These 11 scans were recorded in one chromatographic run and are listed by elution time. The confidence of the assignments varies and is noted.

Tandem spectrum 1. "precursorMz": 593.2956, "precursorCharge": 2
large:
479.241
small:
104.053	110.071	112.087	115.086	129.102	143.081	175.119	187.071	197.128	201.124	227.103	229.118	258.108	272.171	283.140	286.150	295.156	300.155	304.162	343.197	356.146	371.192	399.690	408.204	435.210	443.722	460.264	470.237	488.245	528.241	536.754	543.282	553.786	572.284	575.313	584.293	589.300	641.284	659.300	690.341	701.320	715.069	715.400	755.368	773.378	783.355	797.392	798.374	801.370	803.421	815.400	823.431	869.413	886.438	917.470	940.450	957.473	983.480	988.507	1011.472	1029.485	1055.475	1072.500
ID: IDAAPEERER (0.99)
Peak identities: {"175.12": "y1", "304.16": "y2", "460.26": "y3", "589.30": "y4", "815.40": "y6", "408.20": "y6++", "886.44": "y7", "443.72": "y7++", "957.47": "y8", "479.24": "y8++", "1072.50": "y9", "536.75": "y9++", "229.12": "b2", "300.16": "b3", "371.19": "b4", "1011.47": "b9", "286.15": "y2-H2O", "572.28": "y4-NH3", "701.32": "y5-NH3", "797.39": "y6-H2O", "798.37": "y6-NH3", "399.69": "y6-NH3++", "869.41": "y7-NH3", "435.21": "y7-NH3++", "940.45": "y8-NH3", "470.24": "y8-H2O++", "1055.48": "y9-NH3", "528.24": "y9-NH3++", "201.12": "a2", "343.20": "a4", "983.48": "a9", "584.29": "parent-H2O++", "115.09": "AA-CO internal", "143.08": "AA internal", "187.07": "DA internal", "227.10": "PE internal", "258.11": "DAA internal", "356.15": "PEE internal", "641.28": "PEERE internal", "112.09": "Imm-R-NH3"}

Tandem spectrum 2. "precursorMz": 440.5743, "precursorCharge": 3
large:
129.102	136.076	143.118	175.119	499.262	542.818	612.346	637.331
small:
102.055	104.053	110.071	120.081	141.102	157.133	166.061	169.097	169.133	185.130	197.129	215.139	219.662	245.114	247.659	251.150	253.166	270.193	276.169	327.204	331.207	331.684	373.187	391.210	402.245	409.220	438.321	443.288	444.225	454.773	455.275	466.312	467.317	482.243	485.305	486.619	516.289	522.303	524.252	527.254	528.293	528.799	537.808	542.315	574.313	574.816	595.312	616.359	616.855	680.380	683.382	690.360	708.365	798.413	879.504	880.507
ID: IHSAIDALN[Ammonia-loss]AGVR (0.75)
Peak identities: {"175.12": "y1", "331.21": "y3", "402.25": "y4", "499.26": "y5", "612.35": "y6", "683.38": "y7", "798.41": "y8", "251.15": "b2", "409.22": "b4", "522.30": "b5", "637.33": "b6", "708.37": "b7", "391.21": "b4-H2O", "690.36": "b7-H2O", "110.07": "Imm-H"}

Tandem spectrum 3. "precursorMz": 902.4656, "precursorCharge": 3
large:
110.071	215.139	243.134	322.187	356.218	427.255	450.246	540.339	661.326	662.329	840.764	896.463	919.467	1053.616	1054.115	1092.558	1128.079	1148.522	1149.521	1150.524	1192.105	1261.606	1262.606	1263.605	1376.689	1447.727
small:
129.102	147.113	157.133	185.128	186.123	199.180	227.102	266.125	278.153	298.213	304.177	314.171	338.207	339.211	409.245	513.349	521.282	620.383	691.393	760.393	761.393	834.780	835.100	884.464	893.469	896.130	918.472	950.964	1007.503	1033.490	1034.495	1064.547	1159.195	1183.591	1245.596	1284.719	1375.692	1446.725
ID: ALHQAGLITTEDCIFRAEDKTIMK at M+1 (0.90)
Peak identities: {"147.11": "y1", "278.15": "y2", "620.38": "y5", "950.96": "y16++", "1007.50": "y17++", "1092.56": "y19++", "1128.08": "y20++", "1192.11": "y21++", "185.13": "b2", "322.19": "b3", "450.25": "b4", "521.28": "b5", "691.39": "b7", "129.10": "y1-H2O", "1183.59": "y21-NH3++", "304.18": "b3-H2O", "1034.50": "b19-NH3++", "157.13": "a2", "896.13": "parent-H2O+++", "896.46": "parent-NH3+++", "110.07": "Imm-H"}

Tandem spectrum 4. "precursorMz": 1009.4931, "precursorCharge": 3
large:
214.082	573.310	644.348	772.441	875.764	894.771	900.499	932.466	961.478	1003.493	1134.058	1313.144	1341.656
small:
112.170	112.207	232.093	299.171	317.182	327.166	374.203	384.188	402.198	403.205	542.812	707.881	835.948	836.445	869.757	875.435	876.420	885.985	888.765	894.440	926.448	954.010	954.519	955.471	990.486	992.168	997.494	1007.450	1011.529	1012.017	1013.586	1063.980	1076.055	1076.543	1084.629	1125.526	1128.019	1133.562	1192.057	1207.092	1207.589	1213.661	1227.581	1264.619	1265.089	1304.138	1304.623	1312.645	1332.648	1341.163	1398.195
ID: GSSLGPN[Deamidated]FDEDHVKEAEEALQKAGINNR (0.85)
Peak identities: {"403.21": "y3", "573.31": "y5", "644.35": "y6", "772.44": "y7", "900.50": "y8", "1013.59": "y9", "1084.63": "y10", "542.81": "y10++", "1213.66": "y11", "835.95": "y15++", "954.01": "y17++", "1011.53": "y18++", "1076.06": "y19++", "1133.56": "y20++", "1207.09": "y21++", "1264.62": "y22++", "1313.14": "y23++", "1341.66": "y24++", "1398.20": "y25++", "932.47": "y25+++", "990.49": "y27+++", "232.09": "b3", "402.20": "b5", "1007.45": "b19++", "1063.98": "b20++", "1128.02": "b21++", "1192.06": "b22++", "1227.58": "b23++", "1312.65": "b25++", "1304.62": "y23-NH3++", "1332.65": "y24-H2O++", "214.08": "b3-H2O", "327.17": "b4-H2O", "384.19": "b5-H2O", "1304.14": "b25-NH3++", "374.20": "a5", "1003.49": "parent-H2O+++", "836.45": "y15++ M+1", "954.52": "y17++ M+1", "1134.06": "y20++ M+1", "1207.59": "y21++ M+1"}

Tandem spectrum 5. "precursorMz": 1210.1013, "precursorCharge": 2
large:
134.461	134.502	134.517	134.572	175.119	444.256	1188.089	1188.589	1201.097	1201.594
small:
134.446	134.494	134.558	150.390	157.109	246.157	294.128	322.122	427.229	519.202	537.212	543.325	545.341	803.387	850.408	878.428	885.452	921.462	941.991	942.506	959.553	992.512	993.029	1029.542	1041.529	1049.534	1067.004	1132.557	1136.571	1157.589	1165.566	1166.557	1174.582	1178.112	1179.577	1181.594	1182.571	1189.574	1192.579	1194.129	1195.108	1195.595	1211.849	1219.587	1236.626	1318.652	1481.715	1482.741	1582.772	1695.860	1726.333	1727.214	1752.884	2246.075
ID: FC[Propionamide]NTLGLTYVSCSPYRVPTAR (0.90)
Peak identities: {"175.12": "y1", "246.16": "y2", "444.26": "y4", "543.33": "y5", "959.55": "y8", "1236.63": "y11", "885.45": "y16++", "941.99": "y17++", "992.51": "y18++", "1049.53": "y19++", "1136.57": "y20++", "322.12": "b2", "537.21": "b4", "921.46": "b8", "157.11": "y1-H2O", "427.23": "y4-NH3", "942.51": "y8-NH3", "1029.54": "y9-NH3", "1132.56": "y10-NH3", "1219.59": "y11-NH3", "1318.65": "y12-NH3", "1481.72": "y13-NH3", "1582.77": "y14-NH3", "1695.86": "y15-NH3", "1752.88": "y16-NH3", "519.20": "b4-H2O", "803.39": "b7-NH3", "1165.57": "b10-H2O", "1166.56": "b10-NH3", "294.13": "a2", "1201.10": "parent-H2O++", "1201.59": "parent-NH3++"}

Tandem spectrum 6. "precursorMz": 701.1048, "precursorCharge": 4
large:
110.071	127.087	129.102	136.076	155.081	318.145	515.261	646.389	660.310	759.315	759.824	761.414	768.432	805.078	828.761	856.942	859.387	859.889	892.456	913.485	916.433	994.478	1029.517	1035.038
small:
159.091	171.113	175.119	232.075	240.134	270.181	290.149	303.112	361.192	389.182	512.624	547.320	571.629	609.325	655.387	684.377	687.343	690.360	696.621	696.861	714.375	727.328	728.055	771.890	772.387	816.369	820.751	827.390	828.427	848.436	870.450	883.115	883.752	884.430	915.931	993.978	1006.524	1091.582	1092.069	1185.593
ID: GPYAGC[Propionamide]IGWLGLDKNGVHMDSGITIR (0.70)
Peak identities: {"175.12": "y1", "646.39": "y6", "761.41": "y7", "892.46": "y8", "1029.52": "y9", "515.26": "y9++", "714.38": "y13++", "771.89": "y14++", "828.43": "y15++", "856.94": "y16++", "571.63": "y16+++", "913.49": "y17++", "609.33": "y17+++", "1006.52": "y18++", "1035.04": "y19++", "690.36": "y19+++", "1091.58": "y20++", "728.06": "y20+++", "805.08": "y22+++", "828.76": "y23+++", "883.12": "y24+++", "155.08": "b2", "318.15": "b3", "389.18": "b4", "848.44": "y16-NH3++", "127.09": "a2", "290.15": "a3", "171.11": "IG internal", "232.08": "GC[Propionamide] internal", "303.11": "AGC[Propionamide] internal", "110.07": "Imm-H", "136.08": "Imm-Y", "159.09": "Imm-W", "772.39": "y14++ M+1"}

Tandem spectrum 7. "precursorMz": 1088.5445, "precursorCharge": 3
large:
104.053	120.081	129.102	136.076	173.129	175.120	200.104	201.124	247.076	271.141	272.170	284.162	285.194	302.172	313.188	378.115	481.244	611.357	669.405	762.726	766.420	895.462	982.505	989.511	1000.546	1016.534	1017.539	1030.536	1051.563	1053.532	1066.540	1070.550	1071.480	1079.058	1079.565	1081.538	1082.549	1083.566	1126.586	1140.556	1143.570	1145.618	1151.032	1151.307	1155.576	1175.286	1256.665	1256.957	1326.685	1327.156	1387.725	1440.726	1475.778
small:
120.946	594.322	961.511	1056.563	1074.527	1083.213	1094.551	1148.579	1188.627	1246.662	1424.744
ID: GAAIANLGCLFAGKTPVN[Deamidated]FNYSASEGAFASSVK (0.50) / GAAIANLGCLFAGKTPVNFN[Deamidated]YSASEGAFASSVK (0.30)
The site of the modification is ambiguous.
Peak identities (best match): {"766.42": "y8", "895.46": "y9", "982.51": "y10", "1053.53": "y11", "1140.56": "y12", "1081.54": "y21++", "1327.16": "y26++", "1440.73": "y28++", "200.10": "b3", "313.19": "b4", "611.36": "b7", "129.10": "y1-H2O", "481.24": "b6-NH3", "594.32": "b7-NH3", "285.19": "a4", "1082.55": "parent-H2O+++", "120.08": "Imm-F", "136.08": "Imm-Y"}

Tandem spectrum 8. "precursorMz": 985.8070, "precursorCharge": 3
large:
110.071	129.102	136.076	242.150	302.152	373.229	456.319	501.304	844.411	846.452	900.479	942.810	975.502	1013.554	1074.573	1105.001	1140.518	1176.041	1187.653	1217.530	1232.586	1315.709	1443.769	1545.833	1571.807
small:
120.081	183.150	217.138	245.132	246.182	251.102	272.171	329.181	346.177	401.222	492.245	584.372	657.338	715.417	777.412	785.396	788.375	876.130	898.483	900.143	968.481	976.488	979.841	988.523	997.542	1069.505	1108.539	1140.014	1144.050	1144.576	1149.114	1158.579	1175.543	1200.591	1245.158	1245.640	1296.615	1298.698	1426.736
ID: YSLQLAAAAMDFFKDDKEM[Oxidation]FDPASVK at M+1 (0.40) / YSLQLAAAAM[Oxidation]DFFKDDKEMFDPASVK at M+1 (0.15)
The site of the modification is ambiguous.
Peak identities (best match): {"246.18": "y2", "501.30": "y5", "1140.01": "y20++", "1175.54": "y21++", "251.10": "b2", "492.25": "b4", "129.10": "y1-H2O", "242.15": "y5-H2O++", "346.18": "b3-H2O", "120.08": "Imm-F", "136.08": "Imm-Y", "1140.52": "y20++ M+1", "1176.04": "y21++ M+1"}

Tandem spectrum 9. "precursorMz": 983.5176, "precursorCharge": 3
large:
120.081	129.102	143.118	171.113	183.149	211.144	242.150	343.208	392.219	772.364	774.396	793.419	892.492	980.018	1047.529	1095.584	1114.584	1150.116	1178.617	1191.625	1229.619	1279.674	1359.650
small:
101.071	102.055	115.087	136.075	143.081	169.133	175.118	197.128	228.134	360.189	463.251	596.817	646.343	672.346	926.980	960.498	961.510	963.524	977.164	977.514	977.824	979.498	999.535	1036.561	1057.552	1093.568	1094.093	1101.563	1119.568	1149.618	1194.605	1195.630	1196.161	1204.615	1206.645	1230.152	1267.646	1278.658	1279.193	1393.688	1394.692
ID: AYHEGTLPLLPVYVDSPMAVGATEIFR at M+2 (0.90)
Peak identities: {"175.12": "y1", "793.42": "y7", "892.49": "y8", "963.52": "y9", "1191.63": "y11", "1278.66": "y12", "1393.69": "y13", "772.36": "b7", "1095.58": "b10", "596.82": "b11++", "926.98": "b17++", "360.19": "y6-NH3++", "1279.19": "y24-H2O++", "1279.67": "y24-NH3++", "977.16": "parent-NH3+++", "228.13": "AVG internal", "102.06": "Imm-E", "120.08": "Imm-F", "136.08": "Imm-Y", "1394.69": "y13 M+1"}

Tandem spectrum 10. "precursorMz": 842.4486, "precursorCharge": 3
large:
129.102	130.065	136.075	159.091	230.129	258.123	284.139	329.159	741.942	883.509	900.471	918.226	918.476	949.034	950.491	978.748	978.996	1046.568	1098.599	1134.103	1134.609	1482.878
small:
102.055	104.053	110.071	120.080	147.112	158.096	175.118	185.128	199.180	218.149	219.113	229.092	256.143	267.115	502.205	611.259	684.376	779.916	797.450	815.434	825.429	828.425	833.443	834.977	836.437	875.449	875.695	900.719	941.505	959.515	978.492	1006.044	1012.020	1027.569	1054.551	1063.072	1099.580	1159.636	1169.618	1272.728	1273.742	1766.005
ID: WAAANNMPWPILLKEDLTELAK at M+1 (0.99)
Peak identities: {"147.11": "y1", "218.15": "y2", "918.48": "y8", "1046.57": "y9", "1159.64": "y10", "1272.73": "y11", "1482.88": "y13", "741.94": "y13++", "834.98": "y14++", "1766.01": "y15", "883.51": "y15++", "949.03": "y16++", "1006.04": "y17++", "1063.07": "y18++", "1098.60": "y19++", "1134.10": "y20++", "1169.62": "y21++", "258.12": "b2", "329.16": "b3", "129.10": "y1-H2O", "900.47": "y8-H2O", "1054.55": "y18-NH3++", "611.26": "b6-NH3", "230.13": "a2", "836.44": "parent-NH3+++", "185.13": "LA internal", "229.09": "NN internal", "256.14": "PW-CO internal", "284.14": "PW internal", "102.06": "Imm-E", "104.05": "Imm-M", "159.09": "Imm-W", "1134.61": "y20++ M+1", "1273.74": "y11 M+1"}

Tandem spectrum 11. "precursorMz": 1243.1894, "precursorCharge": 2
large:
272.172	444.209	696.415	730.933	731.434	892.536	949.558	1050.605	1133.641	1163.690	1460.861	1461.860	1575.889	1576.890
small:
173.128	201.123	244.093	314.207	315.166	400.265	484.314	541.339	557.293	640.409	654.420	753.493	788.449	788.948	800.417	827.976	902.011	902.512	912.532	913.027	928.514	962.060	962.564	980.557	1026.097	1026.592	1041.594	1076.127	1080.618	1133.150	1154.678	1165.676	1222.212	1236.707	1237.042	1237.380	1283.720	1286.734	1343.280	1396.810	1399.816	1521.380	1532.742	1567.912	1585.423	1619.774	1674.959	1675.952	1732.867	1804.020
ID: GAVSFRLNPAMGNKITISGAPGGIR at M+1 (0.60)
Peak identities: {"928.51": "y10", "1041.59": "y11", "1283.72": "y13", "315.17": "b4", "731.43": "b7"}

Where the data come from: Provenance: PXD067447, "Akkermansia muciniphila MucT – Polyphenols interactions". The origin of the sample is Akkermansia muciniphila ATCC BAA-835. Recorded for this sample: strain: MucT (ATCC BAA-835); material: cells; medium: basal medium; treatment: vehicle control; time: 21 h. Cleavage enzyme: trypsin. Which instrument and fragmentation? Orbitrap Exploris 480 and HCD.